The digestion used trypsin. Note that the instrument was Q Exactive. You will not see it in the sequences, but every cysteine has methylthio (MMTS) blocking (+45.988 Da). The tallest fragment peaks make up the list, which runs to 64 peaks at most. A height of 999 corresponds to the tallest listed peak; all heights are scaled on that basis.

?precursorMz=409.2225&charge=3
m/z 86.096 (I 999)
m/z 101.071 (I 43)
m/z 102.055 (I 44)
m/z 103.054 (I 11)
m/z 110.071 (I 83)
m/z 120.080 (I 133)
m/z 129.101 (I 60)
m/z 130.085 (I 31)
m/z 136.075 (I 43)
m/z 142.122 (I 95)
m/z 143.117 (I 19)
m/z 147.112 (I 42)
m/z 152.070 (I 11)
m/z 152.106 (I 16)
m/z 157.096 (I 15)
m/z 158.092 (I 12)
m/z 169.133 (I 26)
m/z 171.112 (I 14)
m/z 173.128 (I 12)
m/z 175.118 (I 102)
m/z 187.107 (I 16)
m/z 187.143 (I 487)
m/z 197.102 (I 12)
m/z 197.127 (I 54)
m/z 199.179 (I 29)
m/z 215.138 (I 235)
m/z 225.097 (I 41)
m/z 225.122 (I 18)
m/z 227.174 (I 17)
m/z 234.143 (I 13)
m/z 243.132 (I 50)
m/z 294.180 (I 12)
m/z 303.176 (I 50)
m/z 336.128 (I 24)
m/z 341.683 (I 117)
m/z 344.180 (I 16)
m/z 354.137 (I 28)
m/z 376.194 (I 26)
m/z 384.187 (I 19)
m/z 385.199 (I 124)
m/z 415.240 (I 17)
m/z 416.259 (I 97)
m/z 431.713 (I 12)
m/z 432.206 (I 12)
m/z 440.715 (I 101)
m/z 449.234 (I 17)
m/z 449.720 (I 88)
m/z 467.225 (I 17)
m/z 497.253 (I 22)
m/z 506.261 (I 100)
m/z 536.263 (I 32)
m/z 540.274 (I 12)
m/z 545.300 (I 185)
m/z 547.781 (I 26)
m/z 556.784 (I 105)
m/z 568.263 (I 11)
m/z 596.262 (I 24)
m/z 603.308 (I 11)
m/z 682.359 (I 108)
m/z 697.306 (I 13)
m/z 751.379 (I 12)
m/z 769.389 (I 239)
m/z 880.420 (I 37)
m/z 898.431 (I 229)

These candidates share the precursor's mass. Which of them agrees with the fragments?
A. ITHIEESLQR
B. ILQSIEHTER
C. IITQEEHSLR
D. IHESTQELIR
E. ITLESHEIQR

E

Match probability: 99%
Fragment annotation:
- y1, 175.118
- y2, 303.176
- y3, 416.259
- y4, 545.300
- y5, 682.359
- y5++, 341.683
- y6, 769.389
- y6++, 385.199
- y7, 898.431
- y7++, 449.720
- y8++, 506.261
- y9++, 556.784
- b2, 215.138
- y1-NH3, 158.092
- y6-H2O, 751.379
- y6-H2O++, 376.194
- y7-H2O, 880.420
- y7-H2O++, 440.715
- y8-H2O++, 497.253
- y9-H2O++, 547.781
- b2-H2O, 197.127
- a2, 187.143
- internal SH-CO, 197.102
- internal SH, 225.097
- internal LE-H2O, 225.122
- internal LE, 243.132
- internal ESH-H2O, 336.128
- internal TLE, 344.180
- internal ESH, 354.137
- internal LESH, 467.225
- imm. L/I, 86.096
- imm. Q, 101.071
- imm. E, 102.055
- imm. H, 110.071